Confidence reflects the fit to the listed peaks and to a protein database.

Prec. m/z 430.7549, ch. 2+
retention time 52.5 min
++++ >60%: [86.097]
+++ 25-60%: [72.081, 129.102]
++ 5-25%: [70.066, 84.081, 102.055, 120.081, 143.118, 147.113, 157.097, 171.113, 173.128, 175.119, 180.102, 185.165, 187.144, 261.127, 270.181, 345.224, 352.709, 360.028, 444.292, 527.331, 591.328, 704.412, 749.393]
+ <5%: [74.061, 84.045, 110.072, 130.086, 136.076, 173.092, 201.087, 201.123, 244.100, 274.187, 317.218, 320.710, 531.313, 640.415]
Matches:
1. GVLM[+15.9949]VAVR (0.99)
Formula: C37H69N11O10S | Theoretical neutral mass: 859.4950 Da | Intensity explained: 68% | Bonds covered: 6 of 7 | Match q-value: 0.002 | Species: Cryptococcus neoformans | Observed mass: 859.495 Da
Fragment matches:
| m/z | ion |
|---|---|
| 72.081 | V immonium |
| 86.097 | L/I immonium |
| 129.102 | a2 |
| 143.118 | int. VA-CO |
| 157.097 | b2 |
| 171.113 | int. VA |
| 175.119 | y1 |
| 261.127 | int. LM[+15.9949] |
| 270.181 | b3 |
| 274.187 | y2 |
| 320.710 | y6-CH4SO++ |
| 345.224 | y3 |
| 352.709 | y6++ |
| 444.292 | y4 |
| 527.331 | y5-CH4SO |
| 591.328 | y5 |
| 640.415 | y6-CH4SO |
| 704.412 | y6 |

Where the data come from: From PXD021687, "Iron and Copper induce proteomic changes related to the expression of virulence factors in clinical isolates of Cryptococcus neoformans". Species: Cryptococcus neoformans VNI. The sample: strain: clinical isolate 2807 (VNI); material: cytoplasmic protein extract of yeast cells; medium: minimal medium. Digestion: trypsin. Tandem mass spectra were obtained on Q Exactive HF.